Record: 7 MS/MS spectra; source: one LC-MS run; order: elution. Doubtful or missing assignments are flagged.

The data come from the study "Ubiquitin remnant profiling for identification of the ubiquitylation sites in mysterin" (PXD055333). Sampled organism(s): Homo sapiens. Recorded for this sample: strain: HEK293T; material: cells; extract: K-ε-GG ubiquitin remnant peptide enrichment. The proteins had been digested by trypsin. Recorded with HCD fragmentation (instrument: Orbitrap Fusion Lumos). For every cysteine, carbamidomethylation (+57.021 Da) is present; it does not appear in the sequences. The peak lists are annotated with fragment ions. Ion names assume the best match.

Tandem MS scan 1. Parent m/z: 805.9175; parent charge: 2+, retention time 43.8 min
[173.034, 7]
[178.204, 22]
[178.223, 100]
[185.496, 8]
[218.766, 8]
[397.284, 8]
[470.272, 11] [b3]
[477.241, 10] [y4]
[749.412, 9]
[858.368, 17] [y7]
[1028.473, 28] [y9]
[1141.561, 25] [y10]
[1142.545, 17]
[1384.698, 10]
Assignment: NLK(+114.04)LGIHEDSTNR - fairly confident

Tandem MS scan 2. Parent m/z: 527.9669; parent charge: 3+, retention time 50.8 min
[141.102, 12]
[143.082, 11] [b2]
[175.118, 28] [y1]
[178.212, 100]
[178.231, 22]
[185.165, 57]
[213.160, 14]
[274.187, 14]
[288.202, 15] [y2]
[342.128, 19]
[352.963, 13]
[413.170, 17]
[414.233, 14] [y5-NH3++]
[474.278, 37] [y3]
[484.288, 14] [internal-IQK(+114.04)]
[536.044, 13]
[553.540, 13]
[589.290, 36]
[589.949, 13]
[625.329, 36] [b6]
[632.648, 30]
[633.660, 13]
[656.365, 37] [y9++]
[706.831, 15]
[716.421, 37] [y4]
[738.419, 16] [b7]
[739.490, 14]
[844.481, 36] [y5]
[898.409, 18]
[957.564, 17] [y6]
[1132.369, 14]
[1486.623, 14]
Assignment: AAKPEQIQK(+114.04)WIR - confident

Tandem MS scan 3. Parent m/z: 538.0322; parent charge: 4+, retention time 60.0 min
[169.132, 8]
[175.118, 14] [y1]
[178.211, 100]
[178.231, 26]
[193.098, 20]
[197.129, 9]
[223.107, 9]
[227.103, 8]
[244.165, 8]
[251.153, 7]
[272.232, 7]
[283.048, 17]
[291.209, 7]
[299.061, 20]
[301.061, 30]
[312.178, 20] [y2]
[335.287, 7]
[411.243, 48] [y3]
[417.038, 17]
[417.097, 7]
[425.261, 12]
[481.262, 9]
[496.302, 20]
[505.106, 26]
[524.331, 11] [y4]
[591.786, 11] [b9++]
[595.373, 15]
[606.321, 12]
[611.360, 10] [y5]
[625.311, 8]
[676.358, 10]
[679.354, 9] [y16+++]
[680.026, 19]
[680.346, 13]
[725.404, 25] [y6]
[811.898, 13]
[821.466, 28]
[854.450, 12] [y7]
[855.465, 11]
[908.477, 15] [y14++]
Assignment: IGYSFK(+114.04)KDEIENSIVHR - tentative; else IGYSFKK(+114.04)DEIENSIVHR - tentative
Positional isomers that this scan does not fully resolve.

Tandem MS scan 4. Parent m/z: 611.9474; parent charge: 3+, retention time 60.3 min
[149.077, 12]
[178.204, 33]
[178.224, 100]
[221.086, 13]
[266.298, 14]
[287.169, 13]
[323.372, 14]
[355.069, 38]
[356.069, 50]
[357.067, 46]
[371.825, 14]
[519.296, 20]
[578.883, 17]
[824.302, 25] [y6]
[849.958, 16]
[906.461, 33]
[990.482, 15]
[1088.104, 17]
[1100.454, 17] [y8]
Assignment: SQYIK(+114.04)YLCCDDVR - tentative

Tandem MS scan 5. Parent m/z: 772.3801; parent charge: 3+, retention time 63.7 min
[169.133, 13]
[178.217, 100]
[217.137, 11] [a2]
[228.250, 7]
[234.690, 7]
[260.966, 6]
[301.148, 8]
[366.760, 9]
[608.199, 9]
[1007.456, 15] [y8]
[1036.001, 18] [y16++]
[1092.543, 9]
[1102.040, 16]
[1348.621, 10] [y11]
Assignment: IMTEK(+114.04)LHNQVNGTEWSWK - tentative

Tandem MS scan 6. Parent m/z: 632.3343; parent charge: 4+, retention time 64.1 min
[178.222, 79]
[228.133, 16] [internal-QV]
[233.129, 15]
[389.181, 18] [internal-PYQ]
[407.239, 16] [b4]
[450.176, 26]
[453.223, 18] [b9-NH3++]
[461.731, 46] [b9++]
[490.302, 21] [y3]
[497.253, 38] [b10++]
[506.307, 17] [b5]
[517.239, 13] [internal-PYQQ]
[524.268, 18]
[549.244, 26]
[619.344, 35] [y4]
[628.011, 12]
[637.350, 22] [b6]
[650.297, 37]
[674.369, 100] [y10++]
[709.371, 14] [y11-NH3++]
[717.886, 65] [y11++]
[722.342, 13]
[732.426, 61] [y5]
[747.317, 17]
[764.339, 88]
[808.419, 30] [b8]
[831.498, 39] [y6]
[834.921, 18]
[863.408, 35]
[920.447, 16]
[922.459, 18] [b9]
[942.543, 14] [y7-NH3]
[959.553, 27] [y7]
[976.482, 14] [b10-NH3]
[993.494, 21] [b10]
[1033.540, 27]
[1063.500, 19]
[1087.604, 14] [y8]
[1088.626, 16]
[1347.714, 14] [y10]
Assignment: LGHVVMGNNAVSPYQQVIEK(+114.04)TK - confident

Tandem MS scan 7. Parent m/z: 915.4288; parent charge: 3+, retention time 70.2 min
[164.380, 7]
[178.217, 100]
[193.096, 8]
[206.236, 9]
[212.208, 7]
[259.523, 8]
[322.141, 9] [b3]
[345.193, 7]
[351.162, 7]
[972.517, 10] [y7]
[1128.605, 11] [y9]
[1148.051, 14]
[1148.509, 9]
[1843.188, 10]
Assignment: TGYESGEYEMLGEGLGVK(+114.04)ETPQQK - tentative